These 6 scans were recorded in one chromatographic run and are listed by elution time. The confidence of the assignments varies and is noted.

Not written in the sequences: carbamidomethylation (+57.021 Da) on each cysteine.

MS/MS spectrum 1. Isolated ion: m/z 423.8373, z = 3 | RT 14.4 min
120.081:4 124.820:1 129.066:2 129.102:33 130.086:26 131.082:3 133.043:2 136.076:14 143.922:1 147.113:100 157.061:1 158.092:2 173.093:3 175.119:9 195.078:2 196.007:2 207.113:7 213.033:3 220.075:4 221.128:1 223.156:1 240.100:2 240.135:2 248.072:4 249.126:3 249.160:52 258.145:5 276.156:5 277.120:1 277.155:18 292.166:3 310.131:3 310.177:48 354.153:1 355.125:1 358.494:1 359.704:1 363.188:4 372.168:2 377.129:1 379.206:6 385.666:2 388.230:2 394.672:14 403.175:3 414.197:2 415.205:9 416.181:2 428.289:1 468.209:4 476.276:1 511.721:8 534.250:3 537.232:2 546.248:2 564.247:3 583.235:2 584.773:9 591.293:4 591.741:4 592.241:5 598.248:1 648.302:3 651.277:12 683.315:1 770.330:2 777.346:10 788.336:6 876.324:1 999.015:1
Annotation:
147.113	y1
276.156	y2
564.247	y4
651.277	y5
788.336	y6
394.672	y6^2+
468.209	y7^2+
511.721	y8^2+
591.741	y9^2+
248.072	b2
129.102	y1-H2O
130.086	y1-NH3
258.145	y2-H2O
770.330	y6-H2O
385.666	y6-H2O^2+
220.075	a2
372.168	int. SFH
120.081	imm. F
133.043	imm. C(cam)
592.241	y9^2+ M+1
Sequence: SCSFHSCQQ[Deamidated]K 95%
Elemental formula: C50H76N16O19S2; Share of listed intensity explained: 48%

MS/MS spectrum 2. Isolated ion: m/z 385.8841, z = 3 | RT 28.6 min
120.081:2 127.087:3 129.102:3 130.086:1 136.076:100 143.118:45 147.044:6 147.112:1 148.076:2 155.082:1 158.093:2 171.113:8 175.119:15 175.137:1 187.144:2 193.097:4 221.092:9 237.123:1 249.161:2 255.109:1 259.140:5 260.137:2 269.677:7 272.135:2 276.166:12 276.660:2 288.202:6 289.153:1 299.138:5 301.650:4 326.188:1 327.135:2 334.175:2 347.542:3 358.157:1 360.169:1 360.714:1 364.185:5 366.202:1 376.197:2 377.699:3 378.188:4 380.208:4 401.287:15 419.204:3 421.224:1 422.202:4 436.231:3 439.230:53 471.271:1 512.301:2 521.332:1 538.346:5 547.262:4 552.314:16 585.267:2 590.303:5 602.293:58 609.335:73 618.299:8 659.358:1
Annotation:
175.119	y1
288.202	y2
401.287	y3
538.346	y4
269.677	y4^2+
347.542	y8^3+
272.135	b2
419.204	b3
547.262	b4
618.299	b5
158.093	y1-NH3
360.714	y6-NH3^2+
512.301	y8-NH3^2+
255.109	b2-NH3
590.303	a5
380.208	precursor-NH3^3+
120.081	imm. F
Sequence: DRFQAHLLR 90%
Elemental formula: C51H82N18O13; Share of listed intensity explained: 15%

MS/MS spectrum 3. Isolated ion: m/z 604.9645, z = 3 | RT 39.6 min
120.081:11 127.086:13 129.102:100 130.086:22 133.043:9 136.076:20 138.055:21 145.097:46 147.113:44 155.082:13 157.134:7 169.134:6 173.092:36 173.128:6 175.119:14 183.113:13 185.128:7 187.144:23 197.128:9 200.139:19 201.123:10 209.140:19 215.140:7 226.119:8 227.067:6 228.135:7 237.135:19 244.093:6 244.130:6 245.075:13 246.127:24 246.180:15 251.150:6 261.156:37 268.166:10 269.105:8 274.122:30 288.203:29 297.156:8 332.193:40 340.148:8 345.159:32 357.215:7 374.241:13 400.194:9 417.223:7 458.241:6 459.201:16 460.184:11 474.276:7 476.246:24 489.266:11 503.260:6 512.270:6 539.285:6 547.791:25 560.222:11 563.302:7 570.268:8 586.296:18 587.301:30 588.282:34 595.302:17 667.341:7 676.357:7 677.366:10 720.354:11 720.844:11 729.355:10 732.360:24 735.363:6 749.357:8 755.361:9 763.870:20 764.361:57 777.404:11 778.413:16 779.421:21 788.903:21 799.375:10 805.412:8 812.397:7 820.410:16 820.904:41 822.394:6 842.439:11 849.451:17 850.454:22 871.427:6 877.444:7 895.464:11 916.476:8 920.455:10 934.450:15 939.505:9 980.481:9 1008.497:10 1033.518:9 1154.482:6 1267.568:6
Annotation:
147.113	y1
246.180	y2
374.241	y3
489.266	y4
799.375	y6
400.194	y6^2+
720.844	y11^2+
764.361	y12^2+
820.904	y13^2+
871.427	y14^2+
173.092	b2
129.102	y1-H2O
130.086	y1-NH3
357.215	y3-NH3
732.360	y12-CH4SO^2+
755.361	y12-H2O^2+
788.903	y13-CH4SO^2+
812.397	y13-NH3^2+
155.082	b2-H2O
268.166	b3-H2O
145.097	a2
136.076	imm. Y
Sequence: ATLSQRLEDM[Oxidation]YN[Deamidated]QVK 95%
Elemental formula: C76H125N21O28S; Share of listed intensity explained: 34%

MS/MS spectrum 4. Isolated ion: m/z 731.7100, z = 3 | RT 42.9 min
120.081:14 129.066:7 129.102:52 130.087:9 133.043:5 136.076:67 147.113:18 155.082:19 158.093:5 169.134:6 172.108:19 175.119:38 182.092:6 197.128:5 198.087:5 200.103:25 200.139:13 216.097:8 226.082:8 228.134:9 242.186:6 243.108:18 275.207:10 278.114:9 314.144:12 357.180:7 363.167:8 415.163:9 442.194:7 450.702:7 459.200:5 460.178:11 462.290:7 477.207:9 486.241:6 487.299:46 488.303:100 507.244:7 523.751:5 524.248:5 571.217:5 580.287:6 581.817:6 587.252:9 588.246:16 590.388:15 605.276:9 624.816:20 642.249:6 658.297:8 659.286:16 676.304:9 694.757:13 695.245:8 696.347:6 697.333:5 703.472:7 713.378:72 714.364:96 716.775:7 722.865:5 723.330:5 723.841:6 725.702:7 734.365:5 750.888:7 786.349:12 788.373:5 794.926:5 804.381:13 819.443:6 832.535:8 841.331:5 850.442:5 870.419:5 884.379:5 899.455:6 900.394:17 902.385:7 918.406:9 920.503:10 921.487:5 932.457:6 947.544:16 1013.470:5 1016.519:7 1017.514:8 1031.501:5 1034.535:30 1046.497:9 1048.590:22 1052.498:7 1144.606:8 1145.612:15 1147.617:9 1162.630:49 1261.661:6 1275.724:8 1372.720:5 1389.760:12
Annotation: nothing assigned
Sequence: no reliable match

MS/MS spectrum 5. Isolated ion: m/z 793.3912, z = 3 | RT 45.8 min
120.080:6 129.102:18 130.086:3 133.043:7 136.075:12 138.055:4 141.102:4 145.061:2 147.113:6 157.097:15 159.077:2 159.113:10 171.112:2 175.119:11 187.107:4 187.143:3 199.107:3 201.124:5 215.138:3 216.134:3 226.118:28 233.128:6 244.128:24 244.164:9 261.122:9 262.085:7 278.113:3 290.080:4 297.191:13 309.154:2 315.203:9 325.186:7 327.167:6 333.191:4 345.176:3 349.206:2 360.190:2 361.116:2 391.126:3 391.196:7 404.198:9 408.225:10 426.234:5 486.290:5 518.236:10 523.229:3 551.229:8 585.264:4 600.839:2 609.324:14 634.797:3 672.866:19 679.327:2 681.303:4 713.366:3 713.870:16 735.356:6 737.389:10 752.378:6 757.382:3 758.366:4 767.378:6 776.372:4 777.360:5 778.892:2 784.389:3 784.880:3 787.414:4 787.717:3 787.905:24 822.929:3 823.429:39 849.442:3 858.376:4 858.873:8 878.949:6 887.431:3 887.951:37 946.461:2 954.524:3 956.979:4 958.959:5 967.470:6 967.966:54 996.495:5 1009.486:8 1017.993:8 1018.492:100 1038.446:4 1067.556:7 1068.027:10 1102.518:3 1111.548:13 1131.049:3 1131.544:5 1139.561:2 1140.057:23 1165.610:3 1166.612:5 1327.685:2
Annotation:
175.119	y1
486.290	y8^2+
600.839	y10^2+
672.866	y12^2+
737.389	y13^2+
787.905	y14^2+
823.429	y15^2+
887.951	y16^2+
967.966	y17^2+
1018.492	y18^2+
1068.027	y19^2+
1111.548	y20^2+
1140.057	y21^2+
157.097	b2
244.128	b3
1102.518	b21^2+
954.524	y8-NH3
1327.685	y12-NH3
878.949	y16-H2O^2+
958.959	y17-H2O^2+
1009.486	y18-H2O^2+
1131.049	y21-H2O^2+
1131.544	y21-NH3^2+
226.118	b3-H2O
325.186	b4-H2O
426.234	b5-H2O
129.102	a2
216.134	a3
787.717	precursor-NH3^3+
145.061	int. GS
159.113	int. SV-CO
171.112	int. TP-CO
187.107	int. SV
187.143	int. TL-CO
199.107	int. TP
201.124	int. VT
215.138	int. TL
262.085	int. TC
290.080	int. CE
309.154	int. QTP-H2O
327.167	int. QTP
345.176	int. GSVT
361.116	int. CEA
391.126	int. TCE
133.043	imm. C(cam)
Sequence: VGSVTCEATQ[Deamidated]GSQTPLSETLRR 98%
Elemental formula: C96H164N30O38S; Share of listed intensity explained: 65%

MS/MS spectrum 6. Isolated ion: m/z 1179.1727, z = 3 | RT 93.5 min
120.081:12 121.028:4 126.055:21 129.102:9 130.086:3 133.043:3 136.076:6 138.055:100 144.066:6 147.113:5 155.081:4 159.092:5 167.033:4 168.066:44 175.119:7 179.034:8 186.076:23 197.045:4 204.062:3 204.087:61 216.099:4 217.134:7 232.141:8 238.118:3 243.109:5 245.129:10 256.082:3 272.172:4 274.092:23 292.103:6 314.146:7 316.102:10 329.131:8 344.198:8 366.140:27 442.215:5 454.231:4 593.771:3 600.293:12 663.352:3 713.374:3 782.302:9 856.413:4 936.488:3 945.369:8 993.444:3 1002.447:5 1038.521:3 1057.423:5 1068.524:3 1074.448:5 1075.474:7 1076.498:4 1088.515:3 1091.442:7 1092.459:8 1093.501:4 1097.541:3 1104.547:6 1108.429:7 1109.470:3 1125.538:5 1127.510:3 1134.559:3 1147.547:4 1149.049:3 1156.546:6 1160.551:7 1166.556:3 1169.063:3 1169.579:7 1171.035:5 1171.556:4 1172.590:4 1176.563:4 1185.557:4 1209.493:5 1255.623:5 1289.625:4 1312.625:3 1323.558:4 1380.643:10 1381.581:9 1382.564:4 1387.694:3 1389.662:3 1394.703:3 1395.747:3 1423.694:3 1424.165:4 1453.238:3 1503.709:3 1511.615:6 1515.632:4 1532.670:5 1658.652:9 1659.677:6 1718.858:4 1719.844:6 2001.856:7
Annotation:
175.119	y1
232.141	y2
782.302	y7
945.369	y8
1108.429	y9
1209.493	y10
1511.615	y13
1658.652	y14
2001.856	y17
1093.501	y19^2+
243.109	b2
314.146	b3
1091.442	b11
1532.670	b15
1515.632	b15-NH3
120.081	imm. F
133.043	imm. C(cam)
136.076	imm. Y
Sequence: NQAYGGNSNGQPCALPFVFMGNTYYSCTSDGR as its M+2 isotope 90%
Elemental formula: C150H217N43O51S3; Share of listed intensity explained: 15%

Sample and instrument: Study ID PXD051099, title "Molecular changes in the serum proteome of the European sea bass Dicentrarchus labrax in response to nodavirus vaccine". This sample is of Dicentrarchus labrax origin. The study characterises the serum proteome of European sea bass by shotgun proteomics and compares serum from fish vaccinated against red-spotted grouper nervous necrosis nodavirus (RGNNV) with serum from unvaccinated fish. Experimental condition: material: blood serum. Protein cleavage by trypsin. Mass spectrometer used: Orbitrap Exploris 480.